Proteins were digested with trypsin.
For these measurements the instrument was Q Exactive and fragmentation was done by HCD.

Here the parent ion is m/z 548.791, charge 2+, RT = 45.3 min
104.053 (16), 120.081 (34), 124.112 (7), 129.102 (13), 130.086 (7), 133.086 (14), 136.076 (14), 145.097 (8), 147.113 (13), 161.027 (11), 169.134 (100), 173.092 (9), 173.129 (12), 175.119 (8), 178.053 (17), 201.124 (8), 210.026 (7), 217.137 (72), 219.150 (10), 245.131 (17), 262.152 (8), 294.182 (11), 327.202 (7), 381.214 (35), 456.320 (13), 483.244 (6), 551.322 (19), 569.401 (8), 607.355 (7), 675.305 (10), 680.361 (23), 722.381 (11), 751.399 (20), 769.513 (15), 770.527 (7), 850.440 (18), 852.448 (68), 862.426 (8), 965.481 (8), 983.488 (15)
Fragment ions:
y1 +K 147.113
y2 +F 294.182
y3 +S 381.214
y5 +GI 551.322
y6 +E 680.361
y7 +A 751.399
y8 +T 852.448
y9 +M 983.488
b2 +LM 245.131
y1-18 129.102
y1-17 130.086
y9-18 965.481
y9-18^2 483.244
a2 217.137
TA-28 internal 145.097
TA internal 173.092
IS-28 internal 173.129
IS internal 201.124
imm. M 104.053
imm. F 120.081
Candidate: LMTAEGISFK - confident, 99%
Monoisotopic mass: 1095.5634 Da; Matched intensity: 58%; Neutral mass: 1095.567 Da